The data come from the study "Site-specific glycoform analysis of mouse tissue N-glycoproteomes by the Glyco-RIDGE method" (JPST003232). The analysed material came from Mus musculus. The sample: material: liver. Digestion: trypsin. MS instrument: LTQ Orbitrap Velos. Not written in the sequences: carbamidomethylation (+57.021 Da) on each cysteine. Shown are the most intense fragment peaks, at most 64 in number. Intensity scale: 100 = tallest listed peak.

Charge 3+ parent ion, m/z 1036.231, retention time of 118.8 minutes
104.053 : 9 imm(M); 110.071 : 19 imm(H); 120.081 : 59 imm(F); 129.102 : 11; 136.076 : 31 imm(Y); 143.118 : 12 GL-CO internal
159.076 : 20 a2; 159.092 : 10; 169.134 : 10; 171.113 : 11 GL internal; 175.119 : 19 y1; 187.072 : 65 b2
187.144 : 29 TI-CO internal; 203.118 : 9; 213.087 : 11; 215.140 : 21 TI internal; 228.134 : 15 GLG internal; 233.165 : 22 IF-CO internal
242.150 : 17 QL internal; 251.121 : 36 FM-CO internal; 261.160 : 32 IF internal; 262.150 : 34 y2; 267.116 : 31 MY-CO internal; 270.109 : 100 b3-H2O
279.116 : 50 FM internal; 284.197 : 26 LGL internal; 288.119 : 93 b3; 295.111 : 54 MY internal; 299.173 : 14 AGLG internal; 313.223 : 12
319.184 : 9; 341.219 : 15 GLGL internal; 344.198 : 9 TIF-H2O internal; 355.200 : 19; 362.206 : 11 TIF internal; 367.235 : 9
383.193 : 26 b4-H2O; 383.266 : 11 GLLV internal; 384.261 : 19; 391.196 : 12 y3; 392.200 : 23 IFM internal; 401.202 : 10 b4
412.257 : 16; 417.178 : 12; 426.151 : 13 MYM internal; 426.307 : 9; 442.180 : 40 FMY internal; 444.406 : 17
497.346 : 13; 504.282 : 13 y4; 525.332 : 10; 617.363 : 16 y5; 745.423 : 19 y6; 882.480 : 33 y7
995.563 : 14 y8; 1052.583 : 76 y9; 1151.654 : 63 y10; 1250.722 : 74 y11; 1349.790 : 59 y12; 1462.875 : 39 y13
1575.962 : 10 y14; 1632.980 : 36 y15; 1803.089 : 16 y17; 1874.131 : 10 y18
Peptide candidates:
* GETIFMYMFLAGLGLLVVVGLHQLLESR	0.99
Modifications: none
Chemical formula: C145H232N34O37S2
Calculated monoisotopic mass: 3105.6759 Da
Cleavages seen: 20 of 27
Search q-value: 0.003
Protein: Translocon-associated protein subunit alpha (Ssr1, Q9CY50)
Location: 205-232
Protein's organism: Mus musculus